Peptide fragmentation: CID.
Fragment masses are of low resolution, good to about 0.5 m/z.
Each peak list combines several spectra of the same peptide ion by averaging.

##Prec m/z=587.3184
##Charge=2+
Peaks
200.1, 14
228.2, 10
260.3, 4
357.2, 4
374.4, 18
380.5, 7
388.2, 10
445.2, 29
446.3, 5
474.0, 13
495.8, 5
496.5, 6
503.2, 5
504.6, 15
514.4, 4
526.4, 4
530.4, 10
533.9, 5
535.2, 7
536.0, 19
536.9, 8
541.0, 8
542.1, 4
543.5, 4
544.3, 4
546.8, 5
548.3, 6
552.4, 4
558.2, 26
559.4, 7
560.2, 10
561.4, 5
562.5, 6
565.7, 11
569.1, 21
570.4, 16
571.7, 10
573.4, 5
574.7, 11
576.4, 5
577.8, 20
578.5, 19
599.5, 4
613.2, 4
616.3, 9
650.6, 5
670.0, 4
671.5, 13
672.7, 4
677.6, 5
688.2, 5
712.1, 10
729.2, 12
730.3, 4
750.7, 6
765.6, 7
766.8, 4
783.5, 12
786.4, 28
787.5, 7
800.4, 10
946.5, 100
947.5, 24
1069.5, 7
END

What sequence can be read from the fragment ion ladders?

Given a precursor m/z of 587.3184 and a charge of 2+, the neutral mass equals 1172.622 Da.

With water plus a proton (19.018) as the starting point, the y ladder from the C-terminus reads:
y2 260.3: +241.3 = tentatively K/Q + L/I, order unknown
y3 374.4: +114.1 = N
y4 445.2: +70.8 = A
y5 558.2: +113.0 = L/I
y6 671.5: +113.3 = L/I
y7 786.4: +114.9 = D
y? 946.5: +160.1 = tentatively C + G, order unknown
Mass difference, last y ion to MH+: 227.1 = tentatively A + R, or K/Q + V, or L/I + N, order unknown

b ladder from the N-terminus, baseline proton = 1.007:
b2 228.2: +227.2 = tentatively A + R, or K/Q + V, or L/I + N, order unknown
b? 388.2: +160.0 = tentatively C + G, order unknown
b? 503.2: +115.0 = D
b? 616.3: +113.1 = L/I
b? 729.2: +112.9 = L/I
b? 800.4: +71.2 = A
End of the b ladder to MH+ - H2O: 355.2 = an open gap

From these steps alone: {227.2}{160.0}DLLAN{241.3}. Each L may be isoleucine.

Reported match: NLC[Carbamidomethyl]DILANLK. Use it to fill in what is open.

NL weighs 227.127, for the gap of 227.2.
C[Carbamidomethyl] weighs 160.031, for the gap of 160.0.
LK weighs 241.179, for the gap of 241.3.
The peptide's calculated mass is 1172.622 Da.

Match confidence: very strong
Annotation: 260.3 [y2]; 374.4 [y3]; 445.2 [y4]; 558.2 [y5]; 671.5 [y6]; 786.4 [y7]; 946.5 [y8]; 474.0 [y8^2+]; 530.4 [y9^2+]; 228.2 [b2]; 388.2 [b3]; 503.2 [b4]; 616.3 [b5]; 729.2 [b6]; 800.4 [b7]; 357.2 [y3-NH3]; 783.5 [b7-NH3]; 200.1 [a2]; 578.5 [parent-H2O^2+]; 446.3 [y4 isotope]; 730.3 [b6 isotope]; 787.5 [y7 isotope]; 947.5 [y8 isotope]